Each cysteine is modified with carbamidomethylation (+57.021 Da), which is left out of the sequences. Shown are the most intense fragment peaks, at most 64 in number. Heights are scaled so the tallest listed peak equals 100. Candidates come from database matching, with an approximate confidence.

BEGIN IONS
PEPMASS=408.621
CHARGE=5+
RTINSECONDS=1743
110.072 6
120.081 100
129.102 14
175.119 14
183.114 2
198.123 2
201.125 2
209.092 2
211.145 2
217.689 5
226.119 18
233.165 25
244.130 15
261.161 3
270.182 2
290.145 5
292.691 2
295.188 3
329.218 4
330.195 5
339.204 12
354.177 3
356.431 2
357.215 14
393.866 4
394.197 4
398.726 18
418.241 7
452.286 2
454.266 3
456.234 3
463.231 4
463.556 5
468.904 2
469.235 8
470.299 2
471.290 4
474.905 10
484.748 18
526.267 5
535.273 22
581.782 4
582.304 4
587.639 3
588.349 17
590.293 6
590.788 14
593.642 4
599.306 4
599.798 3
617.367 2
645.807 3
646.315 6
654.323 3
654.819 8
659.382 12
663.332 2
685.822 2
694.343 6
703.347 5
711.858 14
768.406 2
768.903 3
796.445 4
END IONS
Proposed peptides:
#1 FLDKLPQQTGDHAGIKDR, very strong
Cleavages seen: 14 of 17 | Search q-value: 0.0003 | From protein: Stimulator of interferon genes protein (STING1, Q86WV6) | Location: 221-238 | Organism: Homo sapiens | Neutral mass: 2038.069 Da | Residues the ladder does not order: F1-L2, D3-K4, G14-I15
Ions assigned: 175.12: y1+, 290.15: y2+, 418.24: y3+, 588.35: y5+, 659.38: y6+, 330.20: y6++, 796.45: y7+, 398.73: y7++, 456.23: y8++, 484.75: y9++, 535.27: y10++, 599.31: y11++, 663.33: y12++, 711.86: y13++, 474.91: y13+++, 768.41: y14++, 593.64: y16+++, 261.16: b2+, 617.37: b5+, 526.27: y10-H2O++, 590.29: y11-H2O++, 590.79: y11-NH3++, 654.32: y12-H2O++, 654.82: y12-NH3++, 703.35: y13-NH3++, 244.13: b4-NH3++, 233.17: a2+, 198.12: internal PQ-CO, 211.15: internal LP, 226.12: internal PQ, 339.20: internal LPQ, 354.18: internal PQQ, 357.22: internal LDK, 454.27: internal DKLP, 470.30: internal LDKL, 110.07: immonium H, 120.08: immonium F, 768.90: y14++ M+1

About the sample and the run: organism=Homo sapiens. Proteins were cut into peptides with trypsin. Spectra from Q Exactive, fragmentation method HCD.